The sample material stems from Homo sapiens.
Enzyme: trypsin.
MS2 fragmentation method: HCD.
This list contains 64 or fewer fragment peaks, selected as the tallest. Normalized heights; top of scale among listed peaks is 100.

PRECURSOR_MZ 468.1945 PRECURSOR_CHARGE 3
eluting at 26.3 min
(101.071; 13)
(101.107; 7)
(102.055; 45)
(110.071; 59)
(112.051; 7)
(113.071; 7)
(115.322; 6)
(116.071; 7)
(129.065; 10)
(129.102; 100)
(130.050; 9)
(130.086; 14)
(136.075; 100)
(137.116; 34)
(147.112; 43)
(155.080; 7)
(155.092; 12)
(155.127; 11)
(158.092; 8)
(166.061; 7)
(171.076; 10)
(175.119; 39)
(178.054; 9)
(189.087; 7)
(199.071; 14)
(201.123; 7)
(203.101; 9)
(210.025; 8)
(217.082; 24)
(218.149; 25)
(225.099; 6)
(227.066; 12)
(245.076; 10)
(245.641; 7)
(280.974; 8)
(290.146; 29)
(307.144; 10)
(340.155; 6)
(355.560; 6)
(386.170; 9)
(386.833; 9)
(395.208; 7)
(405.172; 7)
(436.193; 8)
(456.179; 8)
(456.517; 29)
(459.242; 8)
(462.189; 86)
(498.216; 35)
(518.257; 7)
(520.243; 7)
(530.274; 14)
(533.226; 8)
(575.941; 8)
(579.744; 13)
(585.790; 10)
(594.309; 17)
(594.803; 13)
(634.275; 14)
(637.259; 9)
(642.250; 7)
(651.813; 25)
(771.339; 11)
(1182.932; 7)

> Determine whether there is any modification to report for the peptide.
Yes, as follows: deamidation on N2.

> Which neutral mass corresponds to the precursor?
The value is 1401.562 Da, the product of (m/z − 1.00728) and 3.

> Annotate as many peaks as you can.
175.119 = y_1 +R, 290.146 = y_2 +D, 405.172 = y_3 +D, 533.226 = y_4 +Q, 634.275 = y_5 +T, 771.339 = y_6 +H, 386.170 = y_6++, 498.216 = y_8++ +SH, 579.744 = y_9++ +Y, 386.833 = y_9+++, 637.259 = y_10++ +N(deam), 245.076 = b_2 +EN(deam), 158.092 = y_1-NH3, 227.066 = b_2-H2O, 102.055 = a_1, 217.082 = a_2, 462.189 = parent-H2O+++, 225.099 = int SH, 101.071 = immonium Q, 110.071 = immonium H, 136.075 = immonium Y

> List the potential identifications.
EN(deam)YSHHTQDDR 0.99